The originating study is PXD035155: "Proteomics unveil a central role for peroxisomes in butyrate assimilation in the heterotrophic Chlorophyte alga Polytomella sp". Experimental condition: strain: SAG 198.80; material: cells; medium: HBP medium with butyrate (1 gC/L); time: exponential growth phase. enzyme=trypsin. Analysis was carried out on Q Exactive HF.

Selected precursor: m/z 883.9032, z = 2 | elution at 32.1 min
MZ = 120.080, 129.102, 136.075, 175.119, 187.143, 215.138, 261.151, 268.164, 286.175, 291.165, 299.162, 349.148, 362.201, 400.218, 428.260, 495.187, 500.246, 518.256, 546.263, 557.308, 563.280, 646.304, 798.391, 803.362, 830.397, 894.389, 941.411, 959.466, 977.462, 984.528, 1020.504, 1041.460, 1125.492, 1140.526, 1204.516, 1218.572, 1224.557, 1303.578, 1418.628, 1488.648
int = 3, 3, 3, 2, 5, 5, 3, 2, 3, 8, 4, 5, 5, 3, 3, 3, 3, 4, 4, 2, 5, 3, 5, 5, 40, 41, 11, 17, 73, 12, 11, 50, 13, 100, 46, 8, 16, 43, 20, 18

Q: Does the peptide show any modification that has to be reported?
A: Yes, as follows: oxidation on M13.

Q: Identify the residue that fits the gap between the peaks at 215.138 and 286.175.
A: The interval measures 71.037 and matches alanine (A), residue mass 71.037.

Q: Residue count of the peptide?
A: Its length is 15 residues.

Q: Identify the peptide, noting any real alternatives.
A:
1. TLANYYFGSEEAM(+15.99)VR, 99%

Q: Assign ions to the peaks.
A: 120.080 immonium F; 136.075 immonium Y; 175.119 y1; 187.143 a2; 215.138 b2; 268.164 b3-H2O; 286.175 b3; 349.148 ANY internal; 400.218 b4; 428.260 y4-CH4SO; 563.280 b5; 830.397 y8-CH4SO; 894.389 y8; 977.462 y9-CH4SO; 1041.460 y9; 1140.526 y10-CH4SO; 1204.516 y10

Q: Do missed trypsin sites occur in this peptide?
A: It has none.

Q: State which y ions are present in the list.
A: y1, y8, y9 and y10.